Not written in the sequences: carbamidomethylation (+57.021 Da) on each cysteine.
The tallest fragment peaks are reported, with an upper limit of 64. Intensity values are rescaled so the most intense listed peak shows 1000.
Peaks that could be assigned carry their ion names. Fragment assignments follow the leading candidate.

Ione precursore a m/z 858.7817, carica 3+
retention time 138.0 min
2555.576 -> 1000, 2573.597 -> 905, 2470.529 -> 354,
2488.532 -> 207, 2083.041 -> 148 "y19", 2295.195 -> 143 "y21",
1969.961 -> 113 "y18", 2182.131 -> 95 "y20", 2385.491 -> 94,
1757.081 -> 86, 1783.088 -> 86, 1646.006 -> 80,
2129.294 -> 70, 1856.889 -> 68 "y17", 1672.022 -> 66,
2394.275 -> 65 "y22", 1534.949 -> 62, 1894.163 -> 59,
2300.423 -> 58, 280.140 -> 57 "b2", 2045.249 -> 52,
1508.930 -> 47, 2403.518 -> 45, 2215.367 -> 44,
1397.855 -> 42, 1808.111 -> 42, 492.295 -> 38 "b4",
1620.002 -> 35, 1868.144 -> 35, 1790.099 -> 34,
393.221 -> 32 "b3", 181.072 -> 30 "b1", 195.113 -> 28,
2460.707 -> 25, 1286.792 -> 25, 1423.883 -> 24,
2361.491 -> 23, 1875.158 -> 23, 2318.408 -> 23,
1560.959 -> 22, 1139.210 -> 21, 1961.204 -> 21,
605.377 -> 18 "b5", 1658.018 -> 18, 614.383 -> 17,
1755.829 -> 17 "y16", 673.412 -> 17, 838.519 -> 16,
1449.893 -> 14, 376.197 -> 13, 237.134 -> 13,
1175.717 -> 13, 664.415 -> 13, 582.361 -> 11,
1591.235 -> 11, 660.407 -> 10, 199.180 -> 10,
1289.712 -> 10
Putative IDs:
1. [+43.0058]-HVLVILTDMSSYAEALREVSAAR, 0.35
Neutral mass: 2573.323 Da

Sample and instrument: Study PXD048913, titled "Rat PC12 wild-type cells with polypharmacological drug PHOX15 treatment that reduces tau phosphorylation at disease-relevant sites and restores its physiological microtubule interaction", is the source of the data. The sample under study is from Rattus norvegicus. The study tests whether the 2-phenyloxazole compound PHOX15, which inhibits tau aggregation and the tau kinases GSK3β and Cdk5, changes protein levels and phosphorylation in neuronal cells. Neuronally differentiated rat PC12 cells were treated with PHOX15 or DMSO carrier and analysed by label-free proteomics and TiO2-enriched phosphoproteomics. Proteins were proteolysed with trypsin. The data come from Q Exactive.